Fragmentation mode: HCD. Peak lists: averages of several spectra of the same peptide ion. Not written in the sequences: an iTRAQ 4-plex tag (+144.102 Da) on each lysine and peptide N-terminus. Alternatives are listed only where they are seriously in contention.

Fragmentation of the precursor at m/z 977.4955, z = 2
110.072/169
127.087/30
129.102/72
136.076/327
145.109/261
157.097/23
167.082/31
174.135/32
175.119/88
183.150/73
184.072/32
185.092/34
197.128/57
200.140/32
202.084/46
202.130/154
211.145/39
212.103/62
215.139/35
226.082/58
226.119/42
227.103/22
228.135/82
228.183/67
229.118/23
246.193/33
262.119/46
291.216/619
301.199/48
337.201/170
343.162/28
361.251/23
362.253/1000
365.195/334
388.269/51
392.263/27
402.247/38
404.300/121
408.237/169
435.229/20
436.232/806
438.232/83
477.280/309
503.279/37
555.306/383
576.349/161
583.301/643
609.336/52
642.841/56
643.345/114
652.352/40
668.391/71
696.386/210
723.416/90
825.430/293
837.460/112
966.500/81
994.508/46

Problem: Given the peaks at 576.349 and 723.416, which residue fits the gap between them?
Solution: The observed gap, 147.067, agrees with the residue mass of phenylalanine (F), 147.068.

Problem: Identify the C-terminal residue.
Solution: Lysine [K].

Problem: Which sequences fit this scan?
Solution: GYAFLEYENFVDAK
Posterior probability: 0.99

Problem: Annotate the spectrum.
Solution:
m/z 291.216: y1
m/z 362.253: y2
m/z 477.280: y3
m/z 576.349: y4
m/z 723.416: y5
m/z 837.460: y6
m/z 966.500: y7
m/z 202.130: b1
m/z 365.195: b2
m/z 436.232: b3
m/z 583.301: b4
m/z 696.386: b5
m/z 825.430: b6
m/z 174.135: a1
m/z 337.201: a2
m/z 408.237: a3
m/z 555.306: a4
m/z 668.391: a5
m/z 262.119: internal-NF
m/z 136.076: Y immonium
m/z 145.109: intact tag

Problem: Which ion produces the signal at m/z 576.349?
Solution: m/z 576.349 = y4; the last 4 residues (VDAK), charge 1+.

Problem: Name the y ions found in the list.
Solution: y1, y2, y3, y4, y5, y6 and y7.

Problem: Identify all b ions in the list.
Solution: b1, b2, b3, b4, b5 and b6.